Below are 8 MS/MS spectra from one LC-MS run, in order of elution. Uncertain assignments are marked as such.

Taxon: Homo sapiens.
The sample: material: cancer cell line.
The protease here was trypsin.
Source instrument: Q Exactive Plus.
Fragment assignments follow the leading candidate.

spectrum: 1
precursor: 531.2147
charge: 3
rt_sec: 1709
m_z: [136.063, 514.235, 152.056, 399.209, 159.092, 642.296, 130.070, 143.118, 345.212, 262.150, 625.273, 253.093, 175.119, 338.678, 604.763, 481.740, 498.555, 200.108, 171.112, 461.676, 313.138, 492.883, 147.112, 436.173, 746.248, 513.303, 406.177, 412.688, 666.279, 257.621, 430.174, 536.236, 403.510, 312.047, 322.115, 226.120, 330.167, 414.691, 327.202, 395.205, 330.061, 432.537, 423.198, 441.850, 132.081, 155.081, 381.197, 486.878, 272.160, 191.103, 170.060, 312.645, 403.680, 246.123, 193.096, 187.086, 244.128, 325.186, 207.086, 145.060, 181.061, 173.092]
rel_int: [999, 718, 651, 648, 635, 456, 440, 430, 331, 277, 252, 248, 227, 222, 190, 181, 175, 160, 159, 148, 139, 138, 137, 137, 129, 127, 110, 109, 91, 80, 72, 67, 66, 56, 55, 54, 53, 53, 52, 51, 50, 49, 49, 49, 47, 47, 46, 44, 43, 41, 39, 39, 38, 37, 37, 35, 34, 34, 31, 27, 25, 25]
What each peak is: 175.12 (y1 +R) | 262.15 (y2 +S) | 399.21 (y3 +H) | 200.11 (y3++) | 514.24 (y4 +D) | 257.62 (y4++) | 642.30 (y5 +Q) | 414.69 (y6++ +W) | 171.11 (b2 +GL) | 423.20 (b4 +DH) | 381.20 (y3-H2O) | 191.10 (y3-H2O++) | 625.27 (y5-NH3) | 312.65 (y5-H2O++) | 313.14 (y5-NH3++) | 406.18 (y6-NH3++) | 536.24 (y9-H3PO4++) | 604.76 (y10-H3PO4++) | 666.28 (b7-H3PO4) | 746.25 (b7-H2O) | 143.12 (a2) | 395.21 (a4) | 498.56 (precursor-H3PO4+++) | 253.09 (internal-DH) | 430.17 (internal-WQD) | 159.09 (immonium W)
Best hit: GLDHS(ph)SSWQDHSR (0.60); alternatively GLDHSS(ph)SWQDHSR (0.30); alternatively GLDHSSS(ph)WQDHSR (0.10)
Protein match: Centrosomal protein of 128 kDa (CEP128, Q6ZU80) | Measured neutral mass: 1590.622 Da

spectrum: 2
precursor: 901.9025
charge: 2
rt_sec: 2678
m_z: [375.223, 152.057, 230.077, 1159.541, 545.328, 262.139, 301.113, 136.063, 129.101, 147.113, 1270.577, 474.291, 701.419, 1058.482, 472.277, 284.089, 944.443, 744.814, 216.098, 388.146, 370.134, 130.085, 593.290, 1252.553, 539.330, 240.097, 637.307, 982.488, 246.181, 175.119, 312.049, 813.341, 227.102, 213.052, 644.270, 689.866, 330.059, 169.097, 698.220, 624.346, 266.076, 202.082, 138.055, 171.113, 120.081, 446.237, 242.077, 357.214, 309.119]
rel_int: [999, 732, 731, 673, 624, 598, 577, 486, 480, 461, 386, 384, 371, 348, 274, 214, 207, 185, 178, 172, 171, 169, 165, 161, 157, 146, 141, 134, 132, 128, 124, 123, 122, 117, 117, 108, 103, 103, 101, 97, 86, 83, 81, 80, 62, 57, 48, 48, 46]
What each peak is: 147.11 (y1 +K) | 262.14 (y2 +D) | 375.22 (y3 +L) | 474.29 (y4 +V) | 545.33 (y5 +A) | 701.42 (y7 +GV) | 944.44 (y8 +Y(ph)) | 1058.48 (y9 +N) | 1159.54 (y10 +T) | 230.08 (b2 +ND) | 301.11 (b3 +A) | 388.15 (b4 +S) | 129.10 (y1-H2O) | 130.09 (y1-NH3) | 357.21 (y3-H2O) | 1270.58 (y11-NH3) | 213.05 (b2-NH3) | 284.09 (b3-NH3) | 370.13 (b4-H2O) | 202.08 (a2) | 171.11 (internal-VA) | 216.10 (internal-SQ)
Best hit: NDASQQTNY(ph)GVAVLDK (0.98)
Calculated mass: 1801.7884 Da | Protein match: TRAF3-interacting JNK-activating modulator (TRAF3IP3, Q9Y228) | Measured neutral mass: 1801.790 Da

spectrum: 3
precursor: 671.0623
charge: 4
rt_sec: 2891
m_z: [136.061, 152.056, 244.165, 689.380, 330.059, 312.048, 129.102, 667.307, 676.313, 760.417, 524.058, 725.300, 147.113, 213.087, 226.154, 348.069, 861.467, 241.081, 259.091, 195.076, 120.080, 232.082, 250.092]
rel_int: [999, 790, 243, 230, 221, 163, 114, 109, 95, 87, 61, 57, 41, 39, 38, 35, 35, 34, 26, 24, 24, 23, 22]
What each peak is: 147.11 (y1 +K) | 244.17 (y2 +P) | 689.38 (y7) | 760.42 (y8 +A) | 861.47 (y9 +T) | 725.30 (b12++) | 129.10 (y1-H2O) | 226.15 (y2-H2O) | 676.31 (b12-H3PO4++) | 120.08 (immonium F)
Best hit: KS(ph)FSKEELMSSDLEETAGSTSIPK (0.30); alternatively KSFSKEELMS(ph)SDLEETAGSTSIPK (0.25); alternatively KSFS(ph)KEELMSSDLEETAGSTSIPK (0.20); alternatively KSFSKEELMSS(ph)DLEETAGSTSIPK (0.10)
Protein match: Nucleolar protein 56 (NOP56, O00567) | Measured neutral mass: 2680.220 Da

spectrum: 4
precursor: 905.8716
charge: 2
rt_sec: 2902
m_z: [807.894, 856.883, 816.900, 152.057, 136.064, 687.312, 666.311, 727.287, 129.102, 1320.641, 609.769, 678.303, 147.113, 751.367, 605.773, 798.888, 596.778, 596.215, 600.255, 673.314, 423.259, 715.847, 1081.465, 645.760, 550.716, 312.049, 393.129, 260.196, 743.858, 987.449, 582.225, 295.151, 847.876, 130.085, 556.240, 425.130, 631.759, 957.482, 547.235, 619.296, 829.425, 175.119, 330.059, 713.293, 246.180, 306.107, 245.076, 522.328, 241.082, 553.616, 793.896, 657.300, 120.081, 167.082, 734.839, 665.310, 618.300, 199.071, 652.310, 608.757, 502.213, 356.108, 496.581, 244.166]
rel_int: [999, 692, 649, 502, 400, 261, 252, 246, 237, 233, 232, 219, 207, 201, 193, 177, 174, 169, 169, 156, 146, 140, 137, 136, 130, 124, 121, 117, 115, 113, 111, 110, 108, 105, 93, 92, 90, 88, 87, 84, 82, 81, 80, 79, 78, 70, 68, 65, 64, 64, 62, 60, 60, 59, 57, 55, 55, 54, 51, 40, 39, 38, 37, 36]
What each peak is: 147.11 (y1 +K) | 260.20 (y2 +L) | 423.26 (y3 +Y) | 522.33 (y4 +V) | 829.43 (y6 +FC(cam)) | 957.48 (y8 +AG) | 1320.64 (y11 +PHE) | 129.10 (y1-H2O) | 130.09 (y1-NH3) | 652.31 (y11-NH3++) | 393.13 (b3-H3PO4) | 645.76 (b11-H3PO4++) | 727.29 (b12-H3PO4++) | 856.88 (precursor-H3PO4++) | 120.08 (immonium F)
Best hit: S(ph)RS(ph)PHEAGFC(cam)VYLK (0.99)
Calculated mass: 1809.7311 Da | Protein match: RNA-binding protein 12 (RBM12, Q9NTZ6) | Measured neutral mass: 1809.729 Da

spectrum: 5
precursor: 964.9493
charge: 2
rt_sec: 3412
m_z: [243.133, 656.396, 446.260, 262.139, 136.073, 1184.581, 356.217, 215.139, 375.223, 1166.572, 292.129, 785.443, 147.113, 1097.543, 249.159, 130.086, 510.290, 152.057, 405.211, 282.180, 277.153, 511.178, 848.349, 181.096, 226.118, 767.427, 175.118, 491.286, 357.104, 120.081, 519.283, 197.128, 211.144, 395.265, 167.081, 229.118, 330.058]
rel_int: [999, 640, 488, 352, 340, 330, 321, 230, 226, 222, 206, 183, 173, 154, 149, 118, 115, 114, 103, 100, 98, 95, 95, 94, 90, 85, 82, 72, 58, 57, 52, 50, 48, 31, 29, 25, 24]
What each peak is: 147.11 (y1 +K) | 262.14 (y2 +D) | 375.22 (y3 +L) | 446.26 (y4 +A) | 656.40 (y6 +PI) | 785.44 (y7 +E) | 243.13 (b2 +LE) | 356.22 (b3 +I) | 519.28 (b4 +Y) | 130.09 (y1-NH3) | 767.43 (y7-H2O) | 1097.54 (y10-H3PO4) | 1184.58 (y11-H3PO4) | 215.14 (a2) | 491.29 (a4) | 211.14 (internal-PI) | 229.12 (internal-LD) | 249.16 (internal-IY-CO) | 277.15 (internal-IY) | 282.18 (internal-PIA) | 292.13 (internal-YQ) | 395.27 (internal-PIAL) | 405.21 (internal-IYQ) | 510.29 (internal-PIALD) | 136.07 (immonium Y)
Best hit: LEIYQSS(ph)QDEPIALDK (0.90); alternatively LEIYQS(ph)SQDEPIALDK (0.10)
Calculated mass: 1927.8816 Da | Protein match: Nucleolar protein 4-like (NOL4L, Q96MY1) | Measured neutral mass: 1927.884 Da

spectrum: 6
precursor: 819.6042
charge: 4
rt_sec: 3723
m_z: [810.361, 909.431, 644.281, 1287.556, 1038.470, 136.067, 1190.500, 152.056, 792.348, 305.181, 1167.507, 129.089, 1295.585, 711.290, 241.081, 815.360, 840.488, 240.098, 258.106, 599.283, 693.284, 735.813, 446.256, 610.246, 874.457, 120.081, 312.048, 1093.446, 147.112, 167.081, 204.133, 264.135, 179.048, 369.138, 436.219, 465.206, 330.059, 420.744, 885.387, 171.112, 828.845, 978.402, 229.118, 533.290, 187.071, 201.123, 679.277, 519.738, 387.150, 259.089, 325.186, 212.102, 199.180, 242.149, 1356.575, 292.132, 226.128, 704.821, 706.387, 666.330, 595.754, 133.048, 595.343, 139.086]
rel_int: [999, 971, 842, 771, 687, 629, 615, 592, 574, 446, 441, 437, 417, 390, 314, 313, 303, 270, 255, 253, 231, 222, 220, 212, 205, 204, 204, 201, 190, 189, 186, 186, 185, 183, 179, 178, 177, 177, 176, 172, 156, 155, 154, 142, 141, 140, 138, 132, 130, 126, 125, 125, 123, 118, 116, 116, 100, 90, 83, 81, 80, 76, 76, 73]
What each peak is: 147.11 (y1 +K) | 204.13 (y2 +G) | 305.18 (y3 +T) | 436.22 (y4 +M) | 599.28 (y5 +Y) | 815.36 (y7 +SE) | 1093.45 (y9 +DY) | 1190.50 (y10 +P) | 595.75 (y10++) | 1287.56 (y11 +P) | 644.28 (y11++) | 229.12 (b2 +DI) | 610.25 (b5 +DHE) | 711.29 (b6 +T) | 810.36 (b7 +V) | 909.43 (b8 +V) | 1038.47 (b9 +E) | 519.74 (b9++) | 1167.51 (b10 +E) | 1356.58 (y12-H3PO4) | 735.81 (y13-H3PO4++) | 828.85 (y15-H3PO4++) | 885.39 (y16-H3PO4++) | 693.28 (b6-H2O) | 792.35 (b7-H2O) | 201.12 (a2) | 171.11 (internal-IG) | 187.07 (internal-GE) | 240.10 (internal-EQ-H2O) | 241.08 (internal-EE-H2O) | 242.15 (internal-QI) | 258.11 (internal-EQ) | 259.09 (internal-EE) | 369.14 (internal-EEQ-H2O) | 387.15 (internal-EEQ)
Best hit: DIDHETVVEEQIIGENS(ph)PPDYSEYMTGK (0.99)
Calculated mass: 3274.3901 Da | Protein match: Transcriptional repressor protein YY1 (YY1, P25490) | Measured neutral mass: 3274.388 Da

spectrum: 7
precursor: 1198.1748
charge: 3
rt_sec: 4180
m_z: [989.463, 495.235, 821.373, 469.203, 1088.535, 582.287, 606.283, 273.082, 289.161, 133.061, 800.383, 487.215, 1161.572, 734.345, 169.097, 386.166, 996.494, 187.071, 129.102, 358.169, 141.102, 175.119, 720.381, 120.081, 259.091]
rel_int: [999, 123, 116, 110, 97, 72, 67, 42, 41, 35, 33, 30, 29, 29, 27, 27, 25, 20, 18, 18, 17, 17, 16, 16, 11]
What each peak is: 175.12 (y1 +R) | 289.16 (y2 +N) | 606.28 (y5 +STE) | 734.35 (y6 +Q) | 821.37 (y7 +S) | 989.46 (y9 +PA) | 495.24 (y9++) | 1088.54 (y10 +V) | 800.38 (b7) | 1161.57 (b10 +TLF) | 996.49 (b9-H2O) | 141.10 (internal-PA-CO) | 169.10 (internal-PA) | 259.09 (internal-EE) | 120.08 (immonium F)
Best hit: DEKENLATLFGDMEDLT(ph)DEEEVPASQSTENR (0.75); alternatively DEKENLAT(ph)LFGDMEDLTDEEEVPASQSTENR (0.10)
Protein match: Protein MCM10 homolog (MCM10, Q7L590) | Measured neutral mass: 3591.503 Da

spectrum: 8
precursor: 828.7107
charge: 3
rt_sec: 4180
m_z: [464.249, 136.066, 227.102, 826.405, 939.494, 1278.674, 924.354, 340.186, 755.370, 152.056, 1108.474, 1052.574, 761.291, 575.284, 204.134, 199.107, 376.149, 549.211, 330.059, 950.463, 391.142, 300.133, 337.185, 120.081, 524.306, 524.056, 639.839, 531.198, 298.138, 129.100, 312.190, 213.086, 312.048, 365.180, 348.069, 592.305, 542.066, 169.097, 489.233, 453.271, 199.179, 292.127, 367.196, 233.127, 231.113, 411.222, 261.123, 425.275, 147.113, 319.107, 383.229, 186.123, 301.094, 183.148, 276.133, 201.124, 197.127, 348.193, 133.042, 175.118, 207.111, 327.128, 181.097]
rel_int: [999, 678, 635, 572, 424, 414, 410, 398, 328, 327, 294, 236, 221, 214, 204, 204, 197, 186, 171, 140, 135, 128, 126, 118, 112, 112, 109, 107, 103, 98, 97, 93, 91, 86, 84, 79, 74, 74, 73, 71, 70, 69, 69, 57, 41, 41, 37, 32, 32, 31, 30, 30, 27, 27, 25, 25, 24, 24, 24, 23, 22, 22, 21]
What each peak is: 147.11 (y1 +K) | 204.13 (y2 +G) | 367.20 (y3 +Y) | 464.25 (y4 +P) | 592.31 (y5 +Q) | 755.37 (y6 +Y) | 826.41 (y7 +A) | 939.49 (y8 +I) | 1052.57 (y9 +I) | 1278.67 (y11 +PE) | 639.84 (y11++) | 186.12 (y2-H2O) | 575.28 (y5-NH3) | 231.11 (b2-H3PO4) | 391.14 (b3-H3PO4) | 549.21 (b5-H3PO4) | 761.29 (b7-H3PO4) | 924.35 (b8-H3PO4) | 1108.47 (b10-H3PO4) | 301.09 (a2) | 169.10 (internal-AP) | 181.10 (internal-TP-H2O) | 199.11 (internal-TP) | 213.09 (internal-PD) | 227.10 (internal-PE) | 233.13 (internal-PY-CO) | 261.12 (internal-PY) | 292.13 (internal-YQ) | 298.14 (internal-APE) | 319.11 (internal-C(cam)GT) | 340.19 (internal-PEI) | 348.19 (internal-YIA) | 376.15 (internal-PDY) | 411.22 (internal-IAPE) | 453.27 (internal-PEII) | 489.23 (internal-PDYI) | 524.31 (internal-PEIIA) | 120.08 (immonium F) | 133.04 (immonium C(cam))
Best hit: T(ph)FC(cam)GTPDYIAPEIIAYQPYGK (0.80); alternatively TFC(cam)GT(ph)PDYIAPEIIAYQPYGK (0.20)
Measured neutral mass: 2483.110 Da